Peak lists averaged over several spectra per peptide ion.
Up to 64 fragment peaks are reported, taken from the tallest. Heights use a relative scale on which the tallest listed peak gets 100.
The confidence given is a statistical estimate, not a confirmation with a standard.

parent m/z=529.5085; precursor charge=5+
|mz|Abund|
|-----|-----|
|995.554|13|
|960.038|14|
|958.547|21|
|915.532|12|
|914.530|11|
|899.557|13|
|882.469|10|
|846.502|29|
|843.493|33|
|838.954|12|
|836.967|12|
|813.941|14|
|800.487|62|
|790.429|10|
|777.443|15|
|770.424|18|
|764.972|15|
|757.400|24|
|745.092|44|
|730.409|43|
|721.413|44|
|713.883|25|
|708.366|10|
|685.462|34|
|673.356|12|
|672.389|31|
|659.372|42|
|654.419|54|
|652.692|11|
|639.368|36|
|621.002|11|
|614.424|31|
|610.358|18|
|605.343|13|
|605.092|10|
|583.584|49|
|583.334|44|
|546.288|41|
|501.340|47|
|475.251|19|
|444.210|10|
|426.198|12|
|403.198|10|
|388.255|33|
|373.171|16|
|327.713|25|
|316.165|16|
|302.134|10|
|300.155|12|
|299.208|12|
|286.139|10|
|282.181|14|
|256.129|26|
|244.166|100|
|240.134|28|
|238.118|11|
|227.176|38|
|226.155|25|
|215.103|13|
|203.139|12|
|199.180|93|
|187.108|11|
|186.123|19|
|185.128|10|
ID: ILSPAFVSHYAGRLLNIHPSLLPK
Chance of being right: 90%
Modified residues: none; Calculated mass: 2642.5061 Da; Protein's organism: Escherichia coli; Residues whose order the peaks leave open: A11-H18, P19-L22, P23-K24
Peaks accounted for:
m/z 199.180: a2
m/z 226.155: y2-18
m/z 227.176: b2
m/z 238.118: SPA-18 internal
m/z 244.166: y2
m/z 256.129: SPA internal
m/z 316.165: PAF internal
m/z 327.713: y6^2
m/z 403.198: SPAF internal
m/z 610.358: y16^3
m/z 639.368: y17^3
m/z 654.419: y6
m/z 672.389: y18^3
m/z 721.413: y19^3
m/z 745.092: y20^3
m/z 764.972: y14^2
m/z 777.443: y21^3
m/z 846.502: y15^2
m/z 958.547: y17^2
m/z 995.554: b18^2

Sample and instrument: The specimen is from Escherichia coli. Fragmentation was done with HCD.